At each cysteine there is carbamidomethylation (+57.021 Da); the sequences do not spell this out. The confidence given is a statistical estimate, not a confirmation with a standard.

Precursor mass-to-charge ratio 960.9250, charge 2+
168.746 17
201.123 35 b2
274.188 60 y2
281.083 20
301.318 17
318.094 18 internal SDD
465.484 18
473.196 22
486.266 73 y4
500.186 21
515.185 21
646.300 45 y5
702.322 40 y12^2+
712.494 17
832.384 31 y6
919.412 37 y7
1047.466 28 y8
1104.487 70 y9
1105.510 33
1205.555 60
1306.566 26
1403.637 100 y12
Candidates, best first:
1. VTSDDPTTGQSWCPDVR (prob. 99%)
PTMs: only the fixed ones | Formula: C79H121N23O31S | Calculated monoisotopic mass: 1919.8320 Da | Intensity explained: 66% | Cleavages seen: 9 of 16 | Specificity: one end was not made by the enzyme | Stretches of unproven order: V1-T2, S3-D5, P6-T8, P14-D15, V16-R17

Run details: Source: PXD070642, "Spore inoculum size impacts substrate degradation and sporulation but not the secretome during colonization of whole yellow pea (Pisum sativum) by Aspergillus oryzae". Organisms in this study: Lathyrus oleraceus and Aspergillus oryzae RIB40. Digestion: trypsin. The instrument used was Orbitrap Exploris 480.